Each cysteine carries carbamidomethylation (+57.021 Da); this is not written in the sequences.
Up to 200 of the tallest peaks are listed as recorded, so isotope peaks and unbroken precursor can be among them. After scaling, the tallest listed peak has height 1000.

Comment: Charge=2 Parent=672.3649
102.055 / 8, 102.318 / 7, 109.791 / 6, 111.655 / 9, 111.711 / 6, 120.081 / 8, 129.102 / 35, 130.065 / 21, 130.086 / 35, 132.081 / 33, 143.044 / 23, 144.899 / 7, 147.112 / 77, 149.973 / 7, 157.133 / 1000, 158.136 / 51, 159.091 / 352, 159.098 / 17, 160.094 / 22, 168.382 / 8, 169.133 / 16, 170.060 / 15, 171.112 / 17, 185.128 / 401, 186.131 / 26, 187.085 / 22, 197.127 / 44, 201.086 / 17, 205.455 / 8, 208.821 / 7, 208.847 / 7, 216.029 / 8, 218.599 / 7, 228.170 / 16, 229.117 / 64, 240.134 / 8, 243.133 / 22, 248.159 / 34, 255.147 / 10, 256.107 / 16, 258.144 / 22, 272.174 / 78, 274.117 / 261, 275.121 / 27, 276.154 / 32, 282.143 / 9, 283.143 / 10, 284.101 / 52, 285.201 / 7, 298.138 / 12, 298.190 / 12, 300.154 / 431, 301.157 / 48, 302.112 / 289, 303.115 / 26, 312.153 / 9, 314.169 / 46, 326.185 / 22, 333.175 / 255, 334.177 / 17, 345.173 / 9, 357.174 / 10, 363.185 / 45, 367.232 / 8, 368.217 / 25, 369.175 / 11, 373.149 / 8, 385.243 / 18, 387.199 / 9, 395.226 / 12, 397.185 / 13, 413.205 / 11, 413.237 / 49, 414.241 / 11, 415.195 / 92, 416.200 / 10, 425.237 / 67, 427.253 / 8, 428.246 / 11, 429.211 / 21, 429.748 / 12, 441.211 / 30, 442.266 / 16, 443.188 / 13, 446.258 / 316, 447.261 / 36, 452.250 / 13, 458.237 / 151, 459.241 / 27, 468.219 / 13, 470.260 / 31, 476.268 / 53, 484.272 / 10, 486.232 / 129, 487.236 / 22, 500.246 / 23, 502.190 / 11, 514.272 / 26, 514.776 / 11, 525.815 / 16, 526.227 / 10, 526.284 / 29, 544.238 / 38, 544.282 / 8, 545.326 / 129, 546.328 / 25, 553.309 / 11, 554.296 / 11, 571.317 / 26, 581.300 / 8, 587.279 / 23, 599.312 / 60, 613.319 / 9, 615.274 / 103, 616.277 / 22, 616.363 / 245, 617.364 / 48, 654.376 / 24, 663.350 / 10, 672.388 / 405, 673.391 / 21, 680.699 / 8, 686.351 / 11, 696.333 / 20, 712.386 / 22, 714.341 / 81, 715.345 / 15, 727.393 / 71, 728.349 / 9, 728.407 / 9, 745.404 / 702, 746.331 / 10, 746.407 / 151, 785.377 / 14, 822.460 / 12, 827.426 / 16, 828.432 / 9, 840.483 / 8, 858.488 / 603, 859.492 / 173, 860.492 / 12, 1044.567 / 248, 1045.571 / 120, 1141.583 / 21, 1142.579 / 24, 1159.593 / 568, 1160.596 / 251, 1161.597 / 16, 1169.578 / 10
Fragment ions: y1 +K (147.112), y2 +E (276.154), y3 +G (333.175), y4 +L (446.258), y5 +V (545.326), y6 +A (616.363), y7 +E (745.404), y8 +I (858.488), y8^2 (429.748), y9 +W (1044.567), y10 +D (1159.593), b2 +AI (185.128), b3 +D (300.154), b4 +W (486.232), b5 +I (599.312), y1-H2O (129.102), y1-NH3 (130.086), y2-H2O (258.144), y4-H2O (428.246), y7-H2O (727.393), y8-H2O (840.483), y9-NH3^2 (514.272), y10-H2O (1141.583), b3-H2O (282.143), b4-H2O (468.219), b5-H2O (581.300), a2 (157.133), a4 (458.237), a5 (571.317), precursor-H2O^2 (663.350), AV internal (171.112), EA internal (201.086), ID internal (229.117), IE internal (243.133), DW-CO internal (274.117), DW internal (302.112), IEA internal (314.169), IEAV internal (413.237), IDW internal (415.195), WIE internal (429.211), WIEA internal (500.246), DWIE internal (544.238), E immonium (102.055), W immonium (159.091), a2 iso1 (158.136), W immonium iso1 (160.094), b2 iso1 (186.131), DW-CO internal iso1 (275.121), b3 iso1 (301.157), DW internal iso1 (303.115), y3 iso1 (334.177), IEAV internal iso1 (414.241), IDW internal iso1 (416.200), y4 iso1 (447.261), a4 iso1 (459.241), b4 iso1 (487.236), y9-NH3^2 iso1 (514.776), y5 iso1 (546.328), y6 iso1 (617.364), y7 iso1 (746.407), y8 iso1 (859.492), y8 iso2 (860.492), y9 iso1 (1045.571), y10-H2O iso1 (1142.579), y10 iso1 (1160.596), y10 iso2 (1161.597)
Proposed peptides:
1) AIDWIEAVLGEK	99%
Precursor error: +1.5 ppm | Explained intensity: 81% | Bonds covered: 10 of 11 | Protein match: Transgelin (LOC116290234, A0A6P8HBT5) | Observed mass: 1342.715 Da | Stretches of unproven order: A1-I2

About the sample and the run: Taxon: Actinia fragacea. Conditions of this sample: extract: SDT buffer protein extract, trypsin digest. Digestion of the proteins employed trypsin. These spectra were measured on Q Exactive HF.